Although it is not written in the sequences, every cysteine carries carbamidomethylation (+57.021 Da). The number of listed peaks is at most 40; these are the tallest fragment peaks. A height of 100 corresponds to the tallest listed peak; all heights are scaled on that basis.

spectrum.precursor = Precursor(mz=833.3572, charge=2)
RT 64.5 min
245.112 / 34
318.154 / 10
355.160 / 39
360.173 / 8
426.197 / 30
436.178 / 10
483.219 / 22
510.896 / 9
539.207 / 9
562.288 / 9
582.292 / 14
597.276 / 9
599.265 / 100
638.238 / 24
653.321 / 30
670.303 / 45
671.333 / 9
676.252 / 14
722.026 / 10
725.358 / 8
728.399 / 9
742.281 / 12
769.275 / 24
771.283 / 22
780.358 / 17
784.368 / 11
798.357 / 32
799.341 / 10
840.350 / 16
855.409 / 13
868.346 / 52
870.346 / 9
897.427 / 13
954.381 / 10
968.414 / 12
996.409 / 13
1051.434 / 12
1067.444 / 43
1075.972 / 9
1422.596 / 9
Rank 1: GCYWAMVQAPADAPE
Match confidence: highly likely
Other candidates: none found
Modified residues: only the fixed ones | Chemical formula: C73H104N18O23S2 | Calculated monoisotopic mass: 1664.6963 Da | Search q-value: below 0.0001 | Protein: Antigen peptide transporter 1 (TAP1, Q03518) | Location: 734-748 | Neutral mass: 1664.700 Da | Order not fixed by the main ion series: G1-A5, P10-A13, P14-E15
Assignments:
ion	m/z
y2	245.112
y6	599.265
y7	670.303
y8	798.357
y9	897.427
b5	638.238
b6	769.275
b7	868.346
b8	996.409
b9	1067.444
y8-H2O	780.358
a7	840.350
a8	968.414
int(APAD)	355.160

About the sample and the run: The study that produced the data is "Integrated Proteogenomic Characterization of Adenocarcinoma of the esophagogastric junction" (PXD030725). organism=Homo sapiens. Proteomic and phosphoproteomic profiling of esophagogastric junction adenocarcinoma tumors and paired normal adjacent tissues from patients. The design supports tumor versus normal adjacent tissue comparisons and comparison of proteomic subtypes among tumors. Sample conditions: material: esophagogastric junction tissue. The peptides come from proteins digested with trypsin. Mass spectrometer used: autoflex.